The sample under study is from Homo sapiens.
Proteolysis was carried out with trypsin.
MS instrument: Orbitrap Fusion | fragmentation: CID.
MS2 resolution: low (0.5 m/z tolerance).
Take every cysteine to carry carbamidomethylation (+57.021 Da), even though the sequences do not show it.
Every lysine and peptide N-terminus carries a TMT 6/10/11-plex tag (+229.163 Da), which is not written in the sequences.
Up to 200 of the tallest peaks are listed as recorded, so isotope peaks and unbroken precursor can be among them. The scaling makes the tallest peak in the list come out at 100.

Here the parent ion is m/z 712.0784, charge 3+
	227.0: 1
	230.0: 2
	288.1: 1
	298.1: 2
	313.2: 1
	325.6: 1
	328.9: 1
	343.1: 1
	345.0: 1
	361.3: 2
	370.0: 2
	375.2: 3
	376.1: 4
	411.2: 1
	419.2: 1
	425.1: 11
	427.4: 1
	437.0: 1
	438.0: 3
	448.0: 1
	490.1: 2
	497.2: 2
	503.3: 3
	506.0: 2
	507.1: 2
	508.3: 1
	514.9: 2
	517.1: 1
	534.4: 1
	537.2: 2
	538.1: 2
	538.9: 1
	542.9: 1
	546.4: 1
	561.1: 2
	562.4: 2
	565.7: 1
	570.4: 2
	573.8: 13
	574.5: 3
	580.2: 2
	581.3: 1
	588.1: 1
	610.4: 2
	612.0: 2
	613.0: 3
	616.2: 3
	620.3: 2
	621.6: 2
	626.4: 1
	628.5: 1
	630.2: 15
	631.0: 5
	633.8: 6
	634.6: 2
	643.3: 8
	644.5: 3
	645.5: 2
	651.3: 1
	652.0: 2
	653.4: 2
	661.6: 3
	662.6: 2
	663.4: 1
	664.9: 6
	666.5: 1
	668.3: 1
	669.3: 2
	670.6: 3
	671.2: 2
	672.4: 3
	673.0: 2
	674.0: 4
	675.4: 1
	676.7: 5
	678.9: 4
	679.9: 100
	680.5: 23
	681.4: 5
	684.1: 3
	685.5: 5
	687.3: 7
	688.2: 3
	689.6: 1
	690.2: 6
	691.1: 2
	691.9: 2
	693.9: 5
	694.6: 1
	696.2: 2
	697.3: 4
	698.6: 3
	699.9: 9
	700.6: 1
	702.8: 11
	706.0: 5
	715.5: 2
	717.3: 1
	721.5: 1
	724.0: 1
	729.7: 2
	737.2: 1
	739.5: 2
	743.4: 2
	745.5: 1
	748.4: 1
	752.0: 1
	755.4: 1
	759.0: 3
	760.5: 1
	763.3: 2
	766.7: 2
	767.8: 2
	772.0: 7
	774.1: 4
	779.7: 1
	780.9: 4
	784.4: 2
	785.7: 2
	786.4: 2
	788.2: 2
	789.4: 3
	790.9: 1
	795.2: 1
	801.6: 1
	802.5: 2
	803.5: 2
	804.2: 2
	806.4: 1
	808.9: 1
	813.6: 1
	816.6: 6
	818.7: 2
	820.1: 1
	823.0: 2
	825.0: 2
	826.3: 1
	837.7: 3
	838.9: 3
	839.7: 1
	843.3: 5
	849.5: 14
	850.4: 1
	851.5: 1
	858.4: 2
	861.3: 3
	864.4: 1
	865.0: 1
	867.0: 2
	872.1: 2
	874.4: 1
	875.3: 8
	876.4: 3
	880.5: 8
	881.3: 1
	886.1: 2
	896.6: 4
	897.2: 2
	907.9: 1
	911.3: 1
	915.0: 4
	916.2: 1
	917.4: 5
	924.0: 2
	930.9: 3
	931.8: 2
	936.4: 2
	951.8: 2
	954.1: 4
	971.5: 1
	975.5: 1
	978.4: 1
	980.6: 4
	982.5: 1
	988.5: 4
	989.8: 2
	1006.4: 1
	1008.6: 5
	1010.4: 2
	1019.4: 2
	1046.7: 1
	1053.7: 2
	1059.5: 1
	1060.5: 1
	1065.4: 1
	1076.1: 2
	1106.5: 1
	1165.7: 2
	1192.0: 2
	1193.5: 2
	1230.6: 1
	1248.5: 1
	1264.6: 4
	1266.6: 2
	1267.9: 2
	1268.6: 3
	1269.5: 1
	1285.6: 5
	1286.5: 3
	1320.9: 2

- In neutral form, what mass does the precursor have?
  2133.213 Da, i.e. (m/z − 1.00728) × 3.

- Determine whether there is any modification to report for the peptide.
  No modification to report.

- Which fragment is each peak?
  375.2 [y_3], 503.3 [y_4], 687.3 [y_6], 875.3 [y_8], 988.5 [y_9], 1285.6 [y_12], 643.3 [y_12^2+], 849.5 [b_6], 425.1 [b_6^2+], 573.8 [b_9^2+], 630.2 [b_10^2+], 688.2 [y_6 iso1], 850.4 [b_6 iso1], 876.4 [y_8 iso1], 1286.5 [y_12 iso1]

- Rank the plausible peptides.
  1. AHVLAQPEAISTIAQSLR (near certain, 99%)

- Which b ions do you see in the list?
  b6, b9 and b10.

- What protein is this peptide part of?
  Disheveled-associated activator of morphogenesis 2 (DAAM2, Q86T65), residues 192 to 209.

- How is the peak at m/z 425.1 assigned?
  The m/z 425.1 peak is b_6^2+, meaning the first 6 residues (AHVLAQ), charge 2+.

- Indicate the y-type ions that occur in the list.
  y3, y4, y6, y8, y9 and y12.